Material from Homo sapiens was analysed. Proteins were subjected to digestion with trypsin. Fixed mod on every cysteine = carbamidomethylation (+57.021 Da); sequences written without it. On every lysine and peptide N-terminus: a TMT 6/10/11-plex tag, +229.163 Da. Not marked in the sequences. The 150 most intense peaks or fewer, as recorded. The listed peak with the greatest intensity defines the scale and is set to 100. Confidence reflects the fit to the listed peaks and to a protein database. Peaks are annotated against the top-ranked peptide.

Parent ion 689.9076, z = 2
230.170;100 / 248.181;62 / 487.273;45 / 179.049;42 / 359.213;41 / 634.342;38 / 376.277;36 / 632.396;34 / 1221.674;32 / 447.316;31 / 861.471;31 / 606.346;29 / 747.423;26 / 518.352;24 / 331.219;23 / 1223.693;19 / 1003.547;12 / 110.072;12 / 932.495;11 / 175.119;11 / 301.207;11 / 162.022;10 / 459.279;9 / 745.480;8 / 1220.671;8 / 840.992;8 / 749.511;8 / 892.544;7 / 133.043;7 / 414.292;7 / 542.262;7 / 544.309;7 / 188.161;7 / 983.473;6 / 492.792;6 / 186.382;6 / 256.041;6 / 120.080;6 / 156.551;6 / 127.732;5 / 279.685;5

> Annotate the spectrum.
ion	m/z
imm F	120.08
whole tag	230.17
a_1	331.22
b_1	359.21
y_1	376.28
y_2	447.32
a_2	459.28
b_2	487.27
y_3	518.35
a_3	606.35
y_4	632.40
b_3	634.34
y_5	745.48
b_4	747.42
b_5	861.47
y_6	892.54
b_7	1003.55

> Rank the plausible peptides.
EQFINAAK - near certain, 99%

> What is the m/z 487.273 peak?
The signal at m/z 487.273 corresponds to b_2, namely the first 2 residues (EQ), charge 1+.

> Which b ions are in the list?
b1, b2, b3, b4, b5 and b7.

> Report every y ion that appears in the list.
y1, y2, y3, y4, y5 and y6.

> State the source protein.
Serine protease 1 (PRSS1, P07477), residues 85 to 92; number of other genes with the same peptide: 4.